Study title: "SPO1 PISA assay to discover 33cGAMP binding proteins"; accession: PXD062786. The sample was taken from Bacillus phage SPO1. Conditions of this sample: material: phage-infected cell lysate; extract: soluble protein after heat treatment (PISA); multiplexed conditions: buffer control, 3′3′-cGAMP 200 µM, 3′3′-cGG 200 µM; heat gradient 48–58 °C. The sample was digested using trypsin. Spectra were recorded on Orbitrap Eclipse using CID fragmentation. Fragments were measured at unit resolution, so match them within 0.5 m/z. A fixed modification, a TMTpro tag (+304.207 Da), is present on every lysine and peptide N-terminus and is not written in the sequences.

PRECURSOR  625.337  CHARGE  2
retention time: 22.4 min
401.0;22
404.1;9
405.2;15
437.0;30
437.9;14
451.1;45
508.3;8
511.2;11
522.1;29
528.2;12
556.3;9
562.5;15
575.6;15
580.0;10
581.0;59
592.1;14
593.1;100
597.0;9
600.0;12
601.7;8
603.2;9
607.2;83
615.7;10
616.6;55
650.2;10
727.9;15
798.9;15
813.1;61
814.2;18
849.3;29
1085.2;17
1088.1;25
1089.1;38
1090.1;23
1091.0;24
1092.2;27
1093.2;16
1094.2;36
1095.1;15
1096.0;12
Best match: SSIQEPER
Confidence: favoured, 80%
Observed mass: 1248.659 Da
Matched peaks:
y3: 401.0
a2: 451.1
parent-H2O^2: 616.6
b5: 849.3